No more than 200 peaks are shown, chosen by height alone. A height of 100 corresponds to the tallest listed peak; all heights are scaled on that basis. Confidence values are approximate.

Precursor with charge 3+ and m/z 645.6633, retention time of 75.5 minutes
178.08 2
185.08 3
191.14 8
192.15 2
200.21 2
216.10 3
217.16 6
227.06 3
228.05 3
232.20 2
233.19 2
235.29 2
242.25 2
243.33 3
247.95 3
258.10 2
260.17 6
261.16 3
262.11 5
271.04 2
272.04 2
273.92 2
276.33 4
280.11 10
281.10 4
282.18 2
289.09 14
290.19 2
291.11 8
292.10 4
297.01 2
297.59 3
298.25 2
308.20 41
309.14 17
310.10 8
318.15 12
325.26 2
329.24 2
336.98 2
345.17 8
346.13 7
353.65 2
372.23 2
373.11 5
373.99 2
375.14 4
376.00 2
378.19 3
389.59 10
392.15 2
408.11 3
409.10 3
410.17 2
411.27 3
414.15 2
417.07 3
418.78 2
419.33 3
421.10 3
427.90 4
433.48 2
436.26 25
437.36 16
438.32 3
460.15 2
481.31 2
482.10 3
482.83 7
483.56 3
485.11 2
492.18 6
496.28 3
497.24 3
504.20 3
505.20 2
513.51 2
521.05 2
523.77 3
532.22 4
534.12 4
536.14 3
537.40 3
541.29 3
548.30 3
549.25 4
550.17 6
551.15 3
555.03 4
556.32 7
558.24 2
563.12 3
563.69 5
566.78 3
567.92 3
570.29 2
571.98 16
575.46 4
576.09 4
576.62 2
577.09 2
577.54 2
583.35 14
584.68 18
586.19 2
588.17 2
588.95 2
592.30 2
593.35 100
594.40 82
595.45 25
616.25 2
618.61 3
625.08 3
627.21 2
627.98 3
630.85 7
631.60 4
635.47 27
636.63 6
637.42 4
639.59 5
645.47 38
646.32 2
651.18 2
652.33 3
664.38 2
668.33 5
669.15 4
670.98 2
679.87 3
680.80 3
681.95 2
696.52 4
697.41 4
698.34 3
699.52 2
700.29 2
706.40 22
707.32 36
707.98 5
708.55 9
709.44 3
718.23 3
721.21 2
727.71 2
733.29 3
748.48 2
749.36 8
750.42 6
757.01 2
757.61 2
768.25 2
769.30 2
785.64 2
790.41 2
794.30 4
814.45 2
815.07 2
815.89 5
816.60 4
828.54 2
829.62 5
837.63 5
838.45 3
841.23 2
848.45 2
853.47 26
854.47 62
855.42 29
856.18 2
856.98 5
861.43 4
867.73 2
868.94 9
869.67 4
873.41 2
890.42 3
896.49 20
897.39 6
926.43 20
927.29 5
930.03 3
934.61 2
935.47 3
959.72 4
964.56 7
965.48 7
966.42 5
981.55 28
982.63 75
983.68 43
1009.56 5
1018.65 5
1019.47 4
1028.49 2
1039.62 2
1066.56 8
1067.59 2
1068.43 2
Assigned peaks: 318.15: b5++ or y5++ | 548.30: b4+ | 635.47: y5+ or b5+ | 706.40: y6+ | 749.36: b7+ | 896.49: b8+ | 897.39: b8+ iso1 | 926.43: y8+ | 927.29: y8+ iso1 | 1009.56: b9+ | 1066.56: b10+ | 1067.59: b10+ iso1
Sequences that fit: {"RYLN(deam)SGGFIGYAPYISR": "90%"}
Mods: deamidation on N4 | Molecular formula: C90H131N23O25 | Calculated monoisotopic mass: 1933.9686 Da | Precursor mass error: -0.3 ppm | Matched intensity: 10% | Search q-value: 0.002 | Organism: Mus musculus | Observed mass: 1933.968 Da | Residues whose order the peaks leave open: R1-N4, S5-G7, A12-R17

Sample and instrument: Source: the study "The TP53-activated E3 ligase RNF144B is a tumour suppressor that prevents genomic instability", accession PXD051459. Sample origin: Mus musculus. Experimental condition: material: oncogene-expressing (E1A, HRas G12V) mouse embryonic fibroblasts; genotype: Rnf144b knockdown (shRNA); medium: DMEM with 10% FBS. The digest was prepared with trypsin. Fragmentation by HCD; spectra measured on Orbitrap Eclipse. Fragment m/z values are accurate only to about 0.5.